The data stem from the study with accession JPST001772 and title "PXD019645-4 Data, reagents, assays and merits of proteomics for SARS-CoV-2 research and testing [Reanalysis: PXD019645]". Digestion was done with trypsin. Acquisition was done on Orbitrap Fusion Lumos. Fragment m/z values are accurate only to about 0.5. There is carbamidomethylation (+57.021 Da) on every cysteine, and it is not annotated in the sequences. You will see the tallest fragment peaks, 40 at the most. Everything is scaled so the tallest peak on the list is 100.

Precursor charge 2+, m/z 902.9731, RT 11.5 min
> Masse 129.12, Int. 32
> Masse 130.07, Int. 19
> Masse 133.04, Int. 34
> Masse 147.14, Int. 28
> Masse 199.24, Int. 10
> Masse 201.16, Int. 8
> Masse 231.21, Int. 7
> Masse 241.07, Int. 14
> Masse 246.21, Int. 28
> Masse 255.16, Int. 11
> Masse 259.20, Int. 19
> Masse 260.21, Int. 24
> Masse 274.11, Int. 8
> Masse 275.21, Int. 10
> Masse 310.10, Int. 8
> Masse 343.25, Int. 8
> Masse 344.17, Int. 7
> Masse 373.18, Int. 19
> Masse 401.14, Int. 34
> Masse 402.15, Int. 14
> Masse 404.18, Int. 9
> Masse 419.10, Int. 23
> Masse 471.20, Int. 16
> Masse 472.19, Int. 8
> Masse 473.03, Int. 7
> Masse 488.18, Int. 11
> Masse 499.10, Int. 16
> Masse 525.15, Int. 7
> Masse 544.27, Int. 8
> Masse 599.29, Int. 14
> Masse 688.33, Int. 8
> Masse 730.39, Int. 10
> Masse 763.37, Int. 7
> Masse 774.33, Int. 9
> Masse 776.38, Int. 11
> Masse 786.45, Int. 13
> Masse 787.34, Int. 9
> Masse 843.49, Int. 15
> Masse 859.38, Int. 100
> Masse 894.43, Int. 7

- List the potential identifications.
  1) EECLSSQKLEIDLLK, probability 99%

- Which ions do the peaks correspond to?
  m/z 129.12: y1-H2O
m/z 147.14: y1
m/z 231.21: a2
m/z 241.07: b2-H2O
m/z 259.20: b2
m/z 260.21: y2
m/z 373.18: y3
m/z 401.14: b3-H2O
m/z 419.10: b3
m/z 471.20: y4-NH3
m/z 488.18: y4
m/z 688.33: b6-H2O
m/z 730.39: y6
m/z 843.49: y7

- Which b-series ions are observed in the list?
  b2 and b3.

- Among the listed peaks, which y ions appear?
  y1, y2, y3, y4, y6 and y7.

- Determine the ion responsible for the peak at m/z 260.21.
  The peak at m/z 260.21 is the ion y2, which here means the last 2 residues (LK), charge 1+.